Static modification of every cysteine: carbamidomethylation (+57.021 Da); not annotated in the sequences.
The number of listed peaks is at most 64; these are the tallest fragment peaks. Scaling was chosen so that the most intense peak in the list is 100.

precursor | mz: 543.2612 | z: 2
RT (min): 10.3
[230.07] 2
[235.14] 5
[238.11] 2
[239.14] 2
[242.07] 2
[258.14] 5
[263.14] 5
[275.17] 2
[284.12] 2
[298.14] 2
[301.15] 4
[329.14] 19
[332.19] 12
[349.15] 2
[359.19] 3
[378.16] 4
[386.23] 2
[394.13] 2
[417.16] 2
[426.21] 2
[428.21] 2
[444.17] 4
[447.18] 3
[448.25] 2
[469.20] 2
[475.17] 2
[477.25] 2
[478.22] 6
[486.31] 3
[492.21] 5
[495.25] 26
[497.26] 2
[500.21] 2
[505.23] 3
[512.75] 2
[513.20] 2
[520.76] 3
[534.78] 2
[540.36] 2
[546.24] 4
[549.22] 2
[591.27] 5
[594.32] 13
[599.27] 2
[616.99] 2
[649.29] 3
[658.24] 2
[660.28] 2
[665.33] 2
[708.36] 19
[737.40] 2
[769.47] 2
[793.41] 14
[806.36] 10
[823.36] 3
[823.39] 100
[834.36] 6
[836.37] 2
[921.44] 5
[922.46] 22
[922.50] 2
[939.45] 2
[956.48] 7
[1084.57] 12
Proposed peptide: YVDNVYGQK
Certainty: 99%
Alternative assignments: n/a
Modifications: none
Theoretical neutral mass: 1084.5189 Da
Intensity explained: 66%
Bond coverage: 7 of 8
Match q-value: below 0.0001
Residues the ladder does not order: Q8-K9
Matched peaks: 235.14 is a2; 258.14 is y2-NH3; 263.14 is b2; 275.17 is y2; 329.14 is int(VDN); 332.19 is y3; 349.15 is int(YGQ); 378.16 is b3; 428.21 is int(VDNV); 475.17 is b4-NH3; 478.22 is y4-NH3; 492.21 is b4; 495.25 is y4; 591.27 is b5; 594.32 is y5; 708.36 is y6; 806.36 is y7-NH3; 823.39 is y7; 922.46 is y8

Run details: The peptides result from digestion with trypsin.